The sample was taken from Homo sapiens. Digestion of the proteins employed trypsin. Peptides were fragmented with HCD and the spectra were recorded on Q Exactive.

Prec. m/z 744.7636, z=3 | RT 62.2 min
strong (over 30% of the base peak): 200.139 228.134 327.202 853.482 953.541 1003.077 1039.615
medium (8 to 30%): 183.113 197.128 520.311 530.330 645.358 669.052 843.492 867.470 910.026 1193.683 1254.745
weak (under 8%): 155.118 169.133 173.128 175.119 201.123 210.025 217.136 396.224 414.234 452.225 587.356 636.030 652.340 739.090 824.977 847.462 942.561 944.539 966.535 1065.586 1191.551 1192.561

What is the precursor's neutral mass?
2231.269 Da, found by subtracting 1.00728 from the m/z and multiplying the difference by 3.

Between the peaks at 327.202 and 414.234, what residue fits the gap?
The residue matching the gap of 87.032 is serine (S), residue mass 87.032.

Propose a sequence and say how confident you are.
NLVSLGGHSISKPVVVDLLER (99%)

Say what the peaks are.
953.54 y18^2+, 200.14 a2, 1003.08 y19^2+, 228.13 b2, 1039.62 y9, 327.20 b3, 853.48 y16^2+, 843.49 y7, 910.03 y17^2+, 520.31 y9^2+, 669.05 y19^3+, 530.33 y4, 1254.75 y11, 645.36 y5, 183.11 internal-SL-18, 197.13 internal-PV, 169.13 internal-PV-28, 175.12 y1, 396.22 b4-18, 942.56 y8, 414.23 b4, 824.98 y15^2+, 739.09 precursor-17^3+, 636.03 y18^3+, 944.54 y18-18^2+, 201.12 internal-SL, 173.13 internal-SL-28